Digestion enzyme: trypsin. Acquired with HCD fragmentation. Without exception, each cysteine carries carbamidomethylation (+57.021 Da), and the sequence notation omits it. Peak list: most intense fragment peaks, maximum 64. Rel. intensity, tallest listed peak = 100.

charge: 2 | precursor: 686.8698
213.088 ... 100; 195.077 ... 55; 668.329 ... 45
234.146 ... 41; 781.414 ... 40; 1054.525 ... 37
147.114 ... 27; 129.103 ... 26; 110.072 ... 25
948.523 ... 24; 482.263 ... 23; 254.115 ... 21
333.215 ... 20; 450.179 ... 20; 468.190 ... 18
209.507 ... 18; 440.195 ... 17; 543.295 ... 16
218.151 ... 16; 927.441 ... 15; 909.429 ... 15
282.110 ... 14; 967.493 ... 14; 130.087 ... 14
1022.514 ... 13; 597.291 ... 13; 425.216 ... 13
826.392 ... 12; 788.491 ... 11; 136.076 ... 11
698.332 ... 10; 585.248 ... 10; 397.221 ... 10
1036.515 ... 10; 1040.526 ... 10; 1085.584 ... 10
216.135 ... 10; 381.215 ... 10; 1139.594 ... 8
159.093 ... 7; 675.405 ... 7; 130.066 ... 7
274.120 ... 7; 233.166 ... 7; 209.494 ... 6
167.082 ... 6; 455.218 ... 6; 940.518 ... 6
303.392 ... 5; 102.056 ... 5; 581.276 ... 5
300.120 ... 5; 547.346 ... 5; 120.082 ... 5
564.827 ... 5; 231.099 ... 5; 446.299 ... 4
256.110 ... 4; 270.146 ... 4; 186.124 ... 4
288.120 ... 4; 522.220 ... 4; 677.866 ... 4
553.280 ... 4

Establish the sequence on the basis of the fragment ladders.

Neutral mass 1371.725 Da (precursor m/z 686.8698, 2+).

Here is the y series, read from the C-terminus and starting from water plus a proton (19.018):
y1 147.114: +128.096 = K
y2 234.146: +87.032 = S
y3 333.215: +99.069 = V
y4 446.299: +113.084 = L/I
y5 547.346: +101.047 = T
y6 675.405: +128.059 = Q
y7 788.491: +113.086 = L/I
y8 948.523: +160.032 = C(+57.02)
y9 1085.584: +137.061 = H
Mass difference, last y ion to MH+: 287.15 = a gap (could be M + R, in either order)

The b series goes from the N-terminus, and its starting value is a proton (1.007):
b? 425.216: +424.209 = an unread stretch
b? 585.248: +160.032 = C(+57.02)
b? 698.332: +113.084 = L/I
b? 826.392: +128.060 = Q
b? 927.441: +101.049 = T
b? 1040.526: +113.085 = L/I
b? 1139.594: +99.068 = V
MH+ minus water minus the last b ion: 215.13 = a gap (could be K + S, in either order)

Putting the steps together: [287.15 Da]HCLQTLVSK. This is not a full sequence. L is written for L/I.

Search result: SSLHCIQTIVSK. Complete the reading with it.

287.15: SSL, 287.148 by calculation
The peptide's calculated mass is 1371.718 Da.

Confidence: confident
Fragment ions:
110.072: imm(H)
129.103: y1-H2O
130.087: y1-NH3
147.114: y1
216.135: y2-H2O
234.146: y2
270.146: b3-H2O
333.215: y3
397.221: a4
425.216: b4
446.299: y4
455.218: b8-H2O^2+
543.295: y9^2+
547.346: y5
585.248: b5
675.405: y6
677.866: p-H2O^2+
698.332: b6
788.491: y7
826.392: b7
909.429: b8-H2O
927.441: b8
948.523: y8
1022.514: b9-H2O
1040.526: b9
1085.584: y9
1139.594: b10